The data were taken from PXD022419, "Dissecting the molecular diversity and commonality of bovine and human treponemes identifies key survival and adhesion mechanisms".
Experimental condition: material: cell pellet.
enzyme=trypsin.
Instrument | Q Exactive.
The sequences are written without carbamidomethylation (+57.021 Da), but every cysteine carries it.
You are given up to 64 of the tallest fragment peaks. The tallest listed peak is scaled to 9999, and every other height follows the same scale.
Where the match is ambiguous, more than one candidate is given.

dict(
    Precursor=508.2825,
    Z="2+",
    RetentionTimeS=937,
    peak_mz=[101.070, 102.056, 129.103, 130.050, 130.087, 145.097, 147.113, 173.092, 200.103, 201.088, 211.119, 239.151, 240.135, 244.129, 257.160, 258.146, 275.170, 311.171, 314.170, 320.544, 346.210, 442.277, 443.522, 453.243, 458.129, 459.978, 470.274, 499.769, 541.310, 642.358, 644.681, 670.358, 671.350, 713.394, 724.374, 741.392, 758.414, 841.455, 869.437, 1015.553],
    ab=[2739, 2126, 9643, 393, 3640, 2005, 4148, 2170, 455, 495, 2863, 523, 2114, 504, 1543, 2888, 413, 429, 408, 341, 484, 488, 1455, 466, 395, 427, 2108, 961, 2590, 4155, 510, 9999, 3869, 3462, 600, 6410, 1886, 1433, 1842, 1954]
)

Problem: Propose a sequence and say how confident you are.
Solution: ARLEAEAQK
Confidence: 99%

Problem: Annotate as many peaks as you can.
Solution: y1+ at 147.113, y2+ at 275.170, y3+ at 346.210, b4+ at 470.274, b5+ at 541.310, b6+ at 670.358, b7+ at 741.392, y1-H2O+ at 129.103, y1-NH3+ at 130.087, y2-H2O+ at 257.160, y2-NH3+ at 258.146, b2-NH3+ at 211.119, b4-NH3+ at 453.243, a4+ at 442.277, a6+ at 642.358, a7+ at 713.394, p-NH3++ at 499.769, p+ at 1015.553, internal EA-CO at 173.092, internal AQ at 200.103, internal EA at 201.088, internal LEA at 314.170, imm. Q at 101.070, imm. E at 102.056

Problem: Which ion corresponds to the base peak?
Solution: The peak at m/z 670.358 is assigned to b6+, which represents the first 6 residues (ARLEAE), charge 1+.